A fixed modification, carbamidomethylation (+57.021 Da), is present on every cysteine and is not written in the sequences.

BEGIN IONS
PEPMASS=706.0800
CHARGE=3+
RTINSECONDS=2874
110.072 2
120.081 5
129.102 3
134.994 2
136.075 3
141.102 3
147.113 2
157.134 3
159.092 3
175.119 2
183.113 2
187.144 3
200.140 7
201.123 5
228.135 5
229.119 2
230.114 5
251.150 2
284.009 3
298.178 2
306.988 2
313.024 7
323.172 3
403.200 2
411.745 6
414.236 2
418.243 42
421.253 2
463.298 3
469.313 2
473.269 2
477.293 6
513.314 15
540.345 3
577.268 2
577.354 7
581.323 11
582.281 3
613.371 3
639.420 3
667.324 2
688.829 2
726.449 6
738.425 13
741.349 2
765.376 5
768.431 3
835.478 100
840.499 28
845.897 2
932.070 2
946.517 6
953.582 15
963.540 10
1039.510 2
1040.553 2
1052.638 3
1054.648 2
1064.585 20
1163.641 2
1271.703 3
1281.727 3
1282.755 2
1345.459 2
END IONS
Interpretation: NLKIAVSNIVTQPPQPGAIR (0.99)
PTMs: none
Calculated monoisotopic mass: 2115.2164 Da
Precursor error: +0.8 ppm
Intensity explained: 75%
Taxon: Homo sapiens
Fragment ions:
  175.119 y1
  513.314 y5
  738.425 y7
  835.478 y8
  418.243 y8²⁺
  963.540 y9
  1064.585 y10
  1163.641 y11
  228.135 b2
  469.313 b4
  540.345 b5
  639.420 b6
  726.449 b7
  840.499 b8
  953.582 b9
  477.293 b9²⁺
  1052.638 b10
  577.354 b11²⁺
  946.517 y9-NH3
  411.745 b8-H2O²⁺
  200.140 a2
  183.113 int VT-H2O
  201.123 int VT
  230.114 int TQ
  323.172 int QPP
  414.236 int VSNI

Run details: Sample source (organism): Homo sapiens. The proteins underwent trypsin digestion. Fragmentation = HCD.